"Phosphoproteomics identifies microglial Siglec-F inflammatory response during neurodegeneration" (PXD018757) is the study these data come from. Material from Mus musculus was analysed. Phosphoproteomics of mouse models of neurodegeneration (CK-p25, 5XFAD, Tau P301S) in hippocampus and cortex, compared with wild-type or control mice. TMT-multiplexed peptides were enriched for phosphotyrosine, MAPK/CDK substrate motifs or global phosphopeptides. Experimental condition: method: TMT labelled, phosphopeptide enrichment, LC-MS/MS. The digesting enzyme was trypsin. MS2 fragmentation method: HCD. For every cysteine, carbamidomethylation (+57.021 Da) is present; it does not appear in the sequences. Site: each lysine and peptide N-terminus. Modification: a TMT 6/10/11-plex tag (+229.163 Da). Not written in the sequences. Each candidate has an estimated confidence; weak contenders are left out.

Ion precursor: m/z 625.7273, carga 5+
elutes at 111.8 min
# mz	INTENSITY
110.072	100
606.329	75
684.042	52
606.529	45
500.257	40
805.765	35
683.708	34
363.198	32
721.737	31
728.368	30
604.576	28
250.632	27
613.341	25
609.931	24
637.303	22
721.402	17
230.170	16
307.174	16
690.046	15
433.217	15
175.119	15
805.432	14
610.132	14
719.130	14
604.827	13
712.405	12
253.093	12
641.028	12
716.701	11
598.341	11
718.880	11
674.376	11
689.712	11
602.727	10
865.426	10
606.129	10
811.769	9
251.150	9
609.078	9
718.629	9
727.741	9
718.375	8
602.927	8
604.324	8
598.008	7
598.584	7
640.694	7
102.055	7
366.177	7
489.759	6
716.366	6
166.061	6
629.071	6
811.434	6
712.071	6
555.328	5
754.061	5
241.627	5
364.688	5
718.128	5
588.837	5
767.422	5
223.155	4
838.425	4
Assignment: YEDIKS[Phospho]KEEQELHDIHSTR
P(correct): 95%
Not ruled out: none in contention
Elemental formula: C124[13C]12H218N32[15N]3O46P
Calculated monoisotopic mass: 3123.5846 Da
Share of listed intensity explained: 39%
Backbone bonds with an ion: 8 of 18
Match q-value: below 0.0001
Protein match: Neuronal membrane glycoprotein M6-a (Gpm6a, P35802)
Location: 251-269
Protein's organism: Mus musculus
Neutral mass: 3123.600 Da
Residues whose order the peaks leave open: Y1-D3, I4-E11, S17-T18
Peak identities: 102.055: imm E; 110.072: imm H; 175.119: y1; 230.170: tag ion; 241.627: y4-H2O++; 250.632: y4++; 307.174: y5++; 363.198: y3; 364.688: y6++; 366.177: int(LHD); 433.217: y7++; 489.759: y8++; 500.257: y4; 588.837: b6-H3PO4++; 606.129: prec-H3PO4^5; 613.341: y5; 637.303: b3; 716.366: b11+++; 716.701: b11+++ M+1; 728.368: y6; 754.061: b12+++; 865.426: y7